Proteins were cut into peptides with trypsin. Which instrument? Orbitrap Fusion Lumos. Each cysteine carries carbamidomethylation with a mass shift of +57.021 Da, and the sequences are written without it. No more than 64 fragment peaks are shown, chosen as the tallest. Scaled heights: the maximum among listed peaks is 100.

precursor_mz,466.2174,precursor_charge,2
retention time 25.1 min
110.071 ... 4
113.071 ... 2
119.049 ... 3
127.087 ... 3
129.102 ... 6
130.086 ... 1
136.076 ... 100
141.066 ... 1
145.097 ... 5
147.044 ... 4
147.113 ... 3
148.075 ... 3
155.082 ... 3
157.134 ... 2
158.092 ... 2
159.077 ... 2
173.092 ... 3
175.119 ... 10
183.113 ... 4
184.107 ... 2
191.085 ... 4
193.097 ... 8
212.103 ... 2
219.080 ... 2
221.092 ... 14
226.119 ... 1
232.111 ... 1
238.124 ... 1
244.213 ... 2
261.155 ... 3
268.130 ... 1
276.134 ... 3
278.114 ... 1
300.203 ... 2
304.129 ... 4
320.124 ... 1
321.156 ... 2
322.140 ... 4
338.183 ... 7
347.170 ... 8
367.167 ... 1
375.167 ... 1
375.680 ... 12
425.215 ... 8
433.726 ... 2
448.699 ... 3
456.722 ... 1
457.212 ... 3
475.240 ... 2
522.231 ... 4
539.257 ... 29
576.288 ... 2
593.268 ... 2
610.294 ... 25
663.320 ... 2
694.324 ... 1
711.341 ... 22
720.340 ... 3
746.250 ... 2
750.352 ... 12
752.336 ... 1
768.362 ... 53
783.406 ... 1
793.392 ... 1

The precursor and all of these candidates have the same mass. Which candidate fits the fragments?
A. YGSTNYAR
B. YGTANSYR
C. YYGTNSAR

YGTANSYR, listed as B. Match counts for b and y ions: 4 for A, 9 for B and 2 for C.

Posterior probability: 99%
Fragment assignments: 175.119: y1 +R, 338.183: y2 +Y, 425.215: y3 +S, 539.257: y4 +N, 610.294: y5 +A, 711.341: y6 +T, 768.362: y7 +G, 221.092: b2 +YG, 322.140: b3 +T, 158.092: y1-NH3, 321.156: y2-NH3, 522.231: y4-NH3, 593.268: y5-NH3, 347.170: y6-H2O 2+, 750.352: y7-H2O, 375.680: y7-H2O 2+, 304.129: b3-H2O, 375.167: b4-H2O, 193.097: a2, 457.212: precursor-H2O 2+, 141.066: internal GT-H2O, 145.097: internal TA-CO, 155.082: internal TA-H2O, 159.077: internal GT, 173.092: internal TA, 136.076: imm(Y)